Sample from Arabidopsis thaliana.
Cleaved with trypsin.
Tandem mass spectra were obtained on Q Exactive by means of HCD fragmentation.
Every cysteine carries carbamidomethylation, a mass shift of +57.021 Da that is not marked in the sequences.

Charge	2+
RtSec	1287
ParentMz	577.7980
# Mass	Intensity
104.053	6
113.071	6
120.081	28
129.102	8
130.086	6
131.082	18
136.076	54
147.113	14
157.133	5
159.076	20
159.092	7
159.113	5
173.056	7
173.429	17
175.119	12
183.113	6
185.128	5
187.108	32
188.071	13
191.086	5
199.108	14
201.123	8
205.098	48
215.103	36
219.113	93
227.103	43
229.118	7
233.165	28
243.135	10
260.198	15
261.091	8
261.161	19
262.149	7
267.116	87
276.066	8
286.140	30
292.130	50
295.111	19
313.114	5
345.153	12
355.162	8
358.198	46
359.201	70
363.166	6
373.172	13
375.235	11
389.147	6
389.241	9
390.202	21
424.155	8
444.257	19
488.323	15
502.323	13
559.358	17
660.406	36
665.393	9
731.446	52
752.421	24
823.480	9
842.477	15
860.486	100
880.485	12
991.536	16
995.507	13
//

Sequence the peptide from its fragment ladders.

With a charge of 2+, the precursor at m/z 577.7980 amounts to 1153.581 Da as a neutral molecule.

y series, C-terminal residue first, counted from water plus a proton (19.018):
y1 175.119: +156.101 = R
y2 262.149: +87.030 = S
y3 375.235: +113.086 = L/I
y4 488.323: +113.088 = L/I
y5 559.358: +71.035 = A
y6 660.406: +101.048 = T
y7 731.446: +71.040 = A
y8 860.486: +129.040 = E
y9 991.536: +131.050 = M
Difference between MH+ and the last y ion: 163.05 = Y

b ladder from the N-terminus, baseline proton = 1.007:
b2 295.111: +294.104 = perhaps F + M(+15.99), or M + Y (order unknown)
b3 424.155: +129.044 = E

Record: peptide YMEATAIISR, matched; mass 1153.580 Da, calculated. Note that the steps do not separate L from I.

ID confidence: 99%
Assigned peaks: 175.12 -> y1+ | 262.15 -> y2+ | 375.24 -> y3+ | 488.32 -> y4+ | 559.36 -> y5+ | 660.41 -> y6+ | 731.45 -> y7+ | 860.49 -> y8+ | 991.54 -> y9+ | 295.11 -> b2+ | 424.16 -> b3+ | 842.48 -> y8-H2O+ | 267.12 -> a2+ | 373.17 -> internal-EATA | 104.05 -> M immonium | 136.08 -> Y immonium